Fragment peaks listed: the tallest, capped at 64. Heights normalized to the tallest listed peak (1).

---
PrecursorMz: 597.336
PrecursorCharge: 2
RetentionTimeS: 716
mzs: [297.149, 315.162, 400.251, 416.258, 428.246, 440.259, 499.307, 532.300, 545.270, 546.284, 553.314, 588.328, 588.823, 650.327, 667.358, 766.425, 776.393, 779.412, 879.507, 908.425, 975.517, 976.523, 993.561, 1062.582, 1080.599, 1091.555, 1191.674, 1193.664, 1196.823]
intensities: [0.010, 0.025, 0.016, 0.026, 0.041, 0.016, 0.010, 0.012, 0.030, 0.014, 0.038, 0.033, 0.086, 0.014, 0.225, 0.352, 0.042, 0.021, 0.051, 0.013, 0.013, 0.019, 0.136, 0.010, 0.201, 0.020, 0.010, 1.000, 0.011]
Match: ISNIVNHQLR, very high
Chemical formula: C51H88N18O15
Share of listed intensity explained: 84%
Protein match: Phosphatidate cytidylyltransferase, mitochondrial (PDIGIT_LOCUS3669, A0A9W4U938)
Residues: 283-292
Organism: Periconia digitata
Observed mass: 1192.657 Da
Identified fragments: y3 (416.26); y4 (553.31); y5 (667.36); y6 (766.43); y7 (879.51); y7++ (440.26); y8 (993.56); b3 (315.16); b4 (428.25); y5-NH3 (650.33); y8-NH3 (976.52); y9-H2O (1062.58); b3-H2O (297.15); a4 (400.25); precursor-H2O++ (588.33); precursor-NH3++ (588.82); precursor (1193.66)

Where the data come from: The sample originates from Periconia digitata. Mycelium ground in liquid nitrogen, sequential Tris/NaCl/urea/guanidine extraction, reduction, alkylation, trypsin digestion, C18 cleanup; nanoUHPLC timsTOF Pro PASEF DDA, Aurora C18 column, 57 min gradient. Sample details: strain: Y3 (CNCM I-4278); material: mycelium. Protein cleavage by trypsin. Instrument used: timsTOF Pro.